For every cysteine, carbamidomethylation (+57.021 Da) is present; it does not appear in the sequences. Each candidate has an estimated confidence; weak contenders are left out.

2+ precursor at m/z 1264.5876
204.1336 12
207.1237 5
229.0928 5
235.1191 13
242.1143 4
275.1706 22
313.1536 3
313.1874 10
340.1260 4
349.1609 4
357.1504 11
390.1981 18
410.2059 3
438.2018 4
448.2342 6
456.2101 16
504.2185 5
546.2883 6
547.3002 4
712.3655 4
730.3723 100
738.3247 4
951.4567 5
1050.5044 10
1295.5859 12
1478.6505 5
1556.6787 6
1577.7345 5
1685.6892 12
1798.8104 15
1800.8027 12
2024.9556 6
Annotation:
204.1336: y2 +GK
275.1706: y3 +A
390.1981: y4 +D
546.2883: y6 +GV
730.3723: y8 +PS
1478.6505: y14
1577.7345: y15 +V
2024.9556: y19
229.0928: b2 +NN
357.1504: b4 +AG
504.2185: b5 +F
738.3247: b7 +PH
1050.5044: b10 +NVV
1556.6787: b14
1798.8104: b16 +EI
712.3655: y8-18
340.1260: b4-17
1295.5859: b12-17
207.1237: int(PH-28)
235.1191: int(PH)
242.1143: int(PSG)
313.1874: int(NVV)
349.1609: int(PHN)
456.2101: int(PSGVD)
547.3002: int(PHNVV)
Peptide call: NNAGFPHNVVFDEDEIPSGVDAGK
Reliability: very high
Not ruled out: n/a
Modified residues: none | Elemental formula: C110H162N30O39 | Monoisotopic mass: 2527.1615 Da | Mass error: -0.4 ppm | Explained intensity: 87% | Bond coverage: 12 of 23 | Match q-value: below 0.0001 | Measured neutral mass: 2527.161 Da

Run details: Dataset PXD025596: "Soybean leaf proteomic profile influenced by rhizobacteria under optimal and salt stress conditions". The sample was taken from Glycine max. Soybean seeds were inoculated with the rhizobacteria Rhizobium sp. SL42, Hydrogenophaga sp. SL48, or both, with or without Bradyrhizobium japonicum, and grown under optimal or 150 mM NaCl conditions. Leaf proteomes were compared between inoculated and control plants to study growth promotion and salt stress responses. Experimental condition: material: leaf; setting: growth chamber, vermiculite; time: 28 days after planting. Cleaved with trypsin. MS used: Q Exactive HF.